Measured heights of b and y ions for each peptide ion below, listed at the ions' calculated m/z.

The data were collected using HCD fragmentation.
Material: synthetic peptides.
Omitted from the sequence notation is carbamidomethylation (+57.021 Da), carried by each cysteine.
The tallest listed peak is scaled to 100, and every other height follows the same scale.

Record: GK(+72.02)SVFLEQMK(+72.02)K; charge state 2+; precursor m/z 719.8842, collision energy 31
147.113	32	y1
258.145	100	b2
345.177	51	b3
347.229	39	y2
368.189	1	y5^2
424.731	1	y6^2
478.269	27	y3
481.253	2	b8^2
498.265	2	y7^2
547.799	1	y8^2
591.314	9	b5
591.315	9	y9^2
606.328	22	y4
691.373	3	y10^2
735.371	34	y5
833.440	1	b7
848.455	36	y6
961.499	1	b8
995.523	56	y7
1092.539	2	b9
1094.591	34	y8
1181.623	61	y9

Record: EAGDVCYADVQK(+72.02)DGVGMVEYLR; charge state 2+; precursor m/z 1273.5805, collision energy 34
175.119	29	y1
201.087	4	b2
258.108	3	b3
288.203	12	y2
373.135	17	b4
451.266	29	y3
472.204	10	b5
580.309	22	y4
679.377	18	y5
810.418	8	y6
867.439	61	y7
966.508	9	y8
1023.529	100	y9
1138.556	45	y10
1338.672	43	y11
1466.731	47	y12
1565.799	29	y13
1680.826	28	y14
1751.863	25	y15
1914.927	11	y16

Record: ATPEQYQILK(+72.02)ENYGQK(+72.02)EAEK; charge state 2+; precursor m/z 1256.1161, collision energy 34
147.113	22	y1
173.092	11	b2
276.155	11	y2
347.193	49	y3
476.235	48	y4
527.246	11	b5
676.351	76	y5
690.309	21	b6
804.410	15	y6
818.368	15	b7
861.431	92	y7
931.452	22	b8
1024.495	51	y8
1138.537	72	y9
1267.580	100	y10
1467.696	84	y11
1580.780	74	y12
1693.864	25	y13
1821.923	14	y14
1984.986	10	y15

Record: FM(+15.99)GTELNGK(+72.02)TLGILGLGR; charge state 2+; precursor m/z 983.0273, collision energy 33
175.119	82	y1
232.140	28	y2
295.111	39	b2
345.224	10	y3
352.133	15	b3
402.246	50	y4
453.180	8	b4
515.330	54	y5
582.223	4	b5
628.414	10	y6
685.436	55	y7
798.520	30	y8
895.971	6	b17^2
899.567	49	y9
1099.683	24	y10
1156.705	100	y11

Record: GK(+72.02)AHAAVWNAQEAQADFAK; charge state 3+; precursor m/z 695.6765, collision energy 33
147.113	15	y1
183.113	1	y3^2
218.150	13	y2
258.145	6	b2
304.661	2	b6^2
329.182	4	b3
340.174	1	y6^2
354.195	2	b7^2
365.218	23	y3
375.693	2	y7^2
440.214	1	y8^2
447.235	8	b8^2
466.241	9	b4
480.245	18	y4
504.257	16	b9^2
537.278	15	b5
539.775	17	b10^2
551.282	30	y5
603.804	1	b11^2
608.315	39	b6
668.326	2	b12^2
679.341	18	y6
707.383	100	b7
750.378	55	y7
810.394	1	y15^2
879.421	52	y8
893.463	32	b8
1007.479	33	y9
1007.506	33	b9
1078.516	29	y10
1078.543	29	b10
1192.559	5	y11
1206.601	5	b11
1335.644	1	b12
1406.681	1	b13

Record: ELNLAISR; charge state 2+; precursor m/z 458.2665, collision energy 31
175.119	20	y1
223.640	1	y4^2
243.134	16	b2
262.151	39	y2
280.182	2	y5^2
337.203	1	y6^2
357.177	10	b3
375.235	57	y3
446.272	100	y4
470.261	2	b4
541.298	2	b5
559.356	35	y5
654.382	1	b6
673.399	60	y6
786.483	2	y7

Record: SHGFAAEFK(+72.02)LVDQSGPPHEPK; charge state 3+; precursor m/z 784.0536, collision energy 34
147.113	39	y1
187.108	3	y3^2
215.098	7	b4^2
225.098	100	b2
244.166	73	y2
282.120	30	b3
286.135	3	b6^2
352.690	6	y6^2
373.208	6	y3
424.190	4	b8^2
424.717	4	y8^2
429.188	26	b4
500.225	28	b5
510.267	10	y4
524.248	28	b9^2
571.262	30	b6
580.790	4	b10^2
595.794	5	y11^2
607.320	30	y5
652.336	5	y12^2
700.305	60	b7
704.373	61	y6
761.394	54	y7
847.373	75	b8
848.426	46	y8
976.485	30	y9
1047.489	97	b9
1091.512	97	y10
1160.573	43	b10
1190.580	71	y11
1259.642	9	b11
1303.664	41	y12
1374.669	10	b12
1503.780	5	y13
1646.781	4	b15

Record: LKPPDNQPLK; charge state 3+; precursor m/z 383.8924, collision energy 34
147.113	81	y1
179.128	6	y3^2
242.186	25	b2
260.197	44	y2
339.239	10	b3
357.250	100	y3
406.219	22	y7^2
454.745	39	y8^2
485.308	5	y4
551.319	5	b5
599.351	13	y5
714.378	10	y6
793.420	9	b7
811.431	63	y7
908.484	25	y8

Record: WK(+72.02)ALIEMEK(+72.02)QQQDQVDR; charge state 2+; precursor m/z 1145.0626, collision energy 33
175.119	46	y1
290.146	18	y2
387.203	66	b2
458.240	100	b3
517.273	43	y4
571.324	18	b4
632.300	14	y5
888.417	24	y7
1016.476	25	y8
1216.592	40	y9
1345.634	21	y10
1476.675	31	y11
1605.717	45	y12
1718.801	22	y13
1831.885	9	y14
1902.923	14	y15

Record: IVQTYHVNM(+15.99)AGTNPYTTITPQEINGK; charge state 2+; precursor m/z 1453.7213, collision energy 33
204.134	9	y2
213.160	4	b2
318.177	21	y3
341.218	5	b3
431.261	24	y4
442.266	6	b4
560.304	19	y5
742.388	30	b6
785.415	100	y7
841.457	16	b7
886.463	38	y8
955.500	11	b8
999.547	5	y9
1100.595	11	y10
1102.535	5	b9
1173.572	6	b10
1201.642	6	y11
1331.641	4	b12
1445.684	14	b13
1461.758	11	y13

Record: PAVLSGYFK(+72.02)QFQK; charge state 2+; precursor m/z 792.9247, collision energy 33
147.113	5	y1
169.097	100	b2
268.166	70	b3
275.171	4	y2
381.250	8	b4
422.240	14	y3
468.282	3	b5
525.303	1	b6
550.298	14	y4
688.366	2	b7
750.414	15	y5
835.435	2	b8
897.483	16	y6
1035.551	2	b9
1060.546	9	y7
1117.568	26	y8
1163.609	2	b10
1204.600	49	y9
1317.684	29	y10
1416.752	12	y11
1487.789	6	y12